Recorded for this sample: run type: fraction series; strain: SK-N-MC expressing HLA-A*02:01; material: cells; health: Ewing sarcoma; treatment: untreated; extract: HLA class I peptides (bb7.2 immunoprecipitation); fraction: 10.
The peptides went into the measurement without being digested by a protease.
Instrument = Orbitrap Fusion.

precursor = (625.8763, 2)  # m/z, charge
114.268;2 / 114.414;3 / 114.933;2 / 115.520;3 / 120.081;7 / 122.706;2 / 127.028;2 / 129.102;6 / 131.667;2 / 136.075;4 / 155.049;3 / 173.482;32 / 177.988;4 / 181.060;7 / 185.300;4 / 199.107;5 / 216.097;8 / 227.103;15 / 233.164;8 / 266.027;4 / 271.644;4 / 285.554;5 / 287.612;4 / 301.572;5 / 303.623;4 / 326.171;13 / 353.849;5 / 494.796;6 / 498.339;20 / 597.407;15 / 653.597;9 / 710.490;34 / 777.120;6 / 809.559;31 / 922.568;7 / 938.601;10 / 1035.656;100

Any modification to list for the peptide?
No modifications to list.

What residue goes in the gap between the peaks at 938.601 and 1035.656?
The gap comes to 97.055. The residue that fits is proline (P), residue mass 97.053.

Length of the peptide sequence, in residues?
The peptide has 11 residues.

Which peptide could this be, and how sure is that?
SQPEVLVPIRL [0.99]

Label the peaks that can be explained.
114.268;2 [none] / 114.414;3 [none] / 114.933;2 [none] / 115.520;3 [none] / 120.081;7 [none] / 122.706;2 [none] / 127.028;2 [none] / 129.102;6 [none] / 131.667;2 [none] / 136.075;4 [none] / 155.049;3 [none] / 173.482;32 [none] / 177.988;4 [none] / 181.060;7 [none] / 185.300;4 [none] / 199.107;5 [internal PE-CO] / 216.097;8 [b2] / 227.103;15 [internal PE] / 233.164;8 [none] / 266.027;4 [none] / 271.644;4 [none] / 285.554;5 [none] / 287.612;4 [none] / 301.572;5 [none] / 303.623;4 [none] / 326.171;13 [internal PEV] / 353.849;5 [none] / 494.796;6 [none] / 498.339;20 [y4] / 597.407;15 [y5] / 653.597;9 [none] / 710.490;34 [y6] / 777.120;6 [none] / 809.559;31 [y7] / 922.568;7 [none] / 938.601;10 [y8] / 1035.656;100 [y9]

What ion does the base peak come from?
The peak at m/z 1035.656 is assigned to y9, which represents the last 9 residues (PEVLVPIRL), charge 1+.